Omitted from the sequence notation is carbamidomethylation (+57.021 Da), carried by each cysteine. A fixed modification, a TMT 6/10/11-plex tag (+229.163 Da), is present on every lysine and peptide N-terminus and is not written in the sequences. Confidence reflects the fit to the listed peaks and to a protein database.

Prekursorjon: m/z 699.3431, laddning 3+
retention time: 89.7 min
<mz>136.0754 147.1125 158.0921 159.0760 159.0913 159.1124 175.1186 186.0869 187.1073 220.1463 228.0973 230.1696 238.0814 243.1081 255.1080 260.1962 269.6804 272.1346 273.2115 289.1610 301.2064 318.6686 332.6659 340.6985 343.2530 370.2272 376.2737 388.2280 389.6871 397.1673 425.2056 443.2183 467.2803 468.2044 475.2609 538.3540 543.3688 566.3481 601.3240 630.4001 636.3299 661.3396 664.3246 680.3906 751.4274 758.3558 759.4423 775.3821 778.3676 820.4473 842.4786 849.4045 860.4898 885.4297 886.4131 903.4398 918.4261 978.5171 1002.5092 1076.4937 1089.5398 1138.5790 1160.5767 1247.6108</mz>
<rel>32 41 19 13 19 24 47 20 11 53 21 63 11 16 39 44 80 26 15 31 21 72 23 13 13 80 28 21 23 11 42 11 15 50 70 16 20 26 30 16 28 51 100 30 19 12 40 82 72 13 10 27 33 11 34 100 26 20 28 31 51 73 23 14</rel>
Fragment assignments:
175.12,y1
289.16,y2
388.23,y3
475.26,y4
661.34,y5
775.38,y6
903.44,y7
1002.51,y8
1089.54,y9
1160.58,y10
1247.61,y11
301.21,b1
468.20,b2
664.32,b4
778.37,b5
849.40,b6
158.09,y1-NH3
272.13,y2-NH3
758.36,y6-NH3
885.43,y7-H2O
886.41,y7-NH3
443.22,y7-H2O++
370.23,b2-H3PO4
467.28,b3-H3PO4
566.35,b4-H3PO4
680.39,b5-H3PO4
751.43,b6-H3PO4
918.43,b7-H2O
1076.49,b9-H2O
273.21,a1
636.33,a4
159.08,int. AS
159.11,int. SV-CO
186.09,int. NA
187.11,int. SV
243.11,int. QN
159.09,imm(W)
230.17,intact tag
Possible sequences:
1) AS(+79.97)PVNASASVQNWSVNR (firm)
Mass error: +1.1 ppm
Matched intensity: 62%
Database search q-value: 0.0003
Protein: Ubiquitin carboxyl-terminal hydrolase 42 (USP42, Q9H9J4)
Organism: Homo sapiens
Measured neutral mass: 2095.007 Da

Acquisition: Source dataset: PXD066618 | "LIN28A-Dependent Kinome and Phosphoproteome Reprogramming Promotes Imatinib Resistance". The sample was taken from Homo sapiens. Conditions of this sample: material: cells; medium: IMDM with GlutaMAX and 10% fetal bovine serum; extract: pSer/pThr phosphopeptides (Ti4+-IMAC). The protease used was trypsin. Peptides were fragmented with HCD and the spectra were recorded on Q Exactive Plus.